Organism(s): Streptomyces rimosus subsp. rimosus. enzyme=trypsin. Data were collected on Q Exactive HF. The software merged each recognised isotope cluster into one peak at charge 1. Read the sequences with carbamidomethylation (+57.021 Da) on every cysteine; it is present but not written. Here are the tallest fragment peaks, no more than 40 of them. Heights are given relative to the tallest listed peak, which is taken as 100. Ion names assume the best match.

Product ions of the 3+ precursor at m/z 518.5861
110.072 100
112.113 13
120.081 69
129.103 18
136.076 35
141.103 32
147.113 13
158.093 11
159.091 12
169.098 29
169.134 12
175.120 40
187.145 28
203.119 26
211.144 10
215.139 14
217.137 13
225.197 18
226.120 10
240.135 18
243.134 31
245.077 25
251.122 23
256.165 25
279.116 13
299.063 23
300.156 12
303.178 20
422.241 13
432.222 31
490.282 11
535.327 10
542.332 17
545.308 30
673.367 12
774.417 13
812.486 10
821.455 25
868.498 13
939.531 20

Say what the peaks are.
y1 +R (175.120); y3 +AG (303.178); y4 +E (432.222); y5 +I (545.308); y6 +Q (673.367); y7 +T (774.417); b2 +FM (279.116); y1-NH3 (158.093); a2 (251.122); IAD internal (300.156); F immonium (120.081)

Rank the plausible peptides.
FMIADMATQIEAGR
Estimated confidence: confident
Other possibilities: -

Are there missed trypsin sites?
Zero.